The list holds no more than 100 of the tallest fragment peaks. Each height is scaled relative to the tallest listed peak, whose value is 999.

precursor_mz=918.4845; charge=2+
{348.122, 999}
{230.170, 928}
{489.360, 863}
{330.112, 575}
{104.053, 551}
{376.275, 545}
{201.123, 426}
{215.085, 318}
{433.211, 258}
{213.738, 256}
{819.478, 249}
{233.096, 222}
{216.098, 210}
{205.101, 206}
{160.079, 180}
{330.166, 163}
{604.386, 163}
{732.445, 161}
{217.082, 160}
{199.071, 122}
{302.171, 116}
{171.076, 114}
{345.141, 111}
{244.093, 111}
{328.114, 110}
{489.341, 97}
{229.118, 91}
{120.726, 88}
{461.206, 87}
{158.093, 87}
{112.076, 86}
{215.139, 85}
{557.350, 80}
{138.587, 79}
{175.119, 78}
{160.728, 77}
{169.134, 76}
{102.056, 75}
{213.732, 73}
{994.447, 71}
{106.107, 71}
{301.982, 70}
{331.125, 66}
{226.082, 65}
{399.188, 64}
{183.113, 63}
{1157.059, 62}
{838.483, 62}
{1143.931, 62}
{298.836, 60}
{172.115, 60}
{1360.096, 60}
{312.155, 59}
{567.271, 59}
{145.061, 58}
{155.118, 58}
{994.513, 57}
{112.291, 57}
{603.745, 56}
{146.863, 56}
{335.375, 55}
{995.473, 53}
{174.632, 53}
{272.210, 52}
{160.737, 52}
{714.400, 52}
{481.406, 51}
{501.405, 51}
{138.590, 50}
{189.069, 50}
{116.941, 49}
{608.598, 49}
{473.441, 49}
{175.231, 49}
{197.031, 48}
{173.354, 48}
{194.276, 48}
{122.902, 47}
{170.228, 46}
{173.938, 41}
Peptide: MTDIITNEVSGADLK(+229.16)
Conf.: confident, 99%
Modifications: a TMT 6/10/11-plex tag on K15; Molecular formula: C75[13C]4H135N18[15N]O28S; Precursor mass error: -0.3 ppm; Share of listed intensity explained: 69%; Protein: Small ribosomal subunit protein eS1 (RpS3A, P55830); Protein positions: 171-185; Order taken from the database: M1-T2, I5-V9, G11-A12
Labelled peaks:
- b3, 348.122
- tag ion, 230.170
- y2, 489.360
- b3-H2O, 330.112
- immonium M, 104.053
- y1, 376.275
- internal DI-CO, 201.123
- b2-H2O, 215.085
- a4, 433.211
- y6, 819.478
- b2, 233.096
- internal TN, 216.098
- a2, 205.101
- internal TDI, 330.166
- y3, 604.386
- y5, 732.445
- internal TD, 217.082
- internal TD-H2O, 199.071
- internal TNE, 345.141
- internal NE, 244.093
- internal DI, 229.118
- b4, 461.206
- internal IT, 215.139
- immonium E, 102.056
- internal SGAD, 331.125
- internal NE-H2O, 226.082
- internal TDI-H2O, 312.155
- internal SG, 145.061

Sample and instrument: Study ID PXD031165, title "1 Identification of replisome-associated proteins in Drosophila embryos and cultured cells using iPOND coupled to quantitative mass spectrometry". Taxon: Drosophila melanogaster. Conditions of this sample: material: whole embryos; time: 3-5 h after egg laying (post-MZT); extract: iPOND streptavidin pull-down of EdU-labelled nascent chromatin; multiplexed conditions: EdU pulse and thymidine chase replicates. The proteins were cleaved with trypsin. Fragmentation was done with HCD.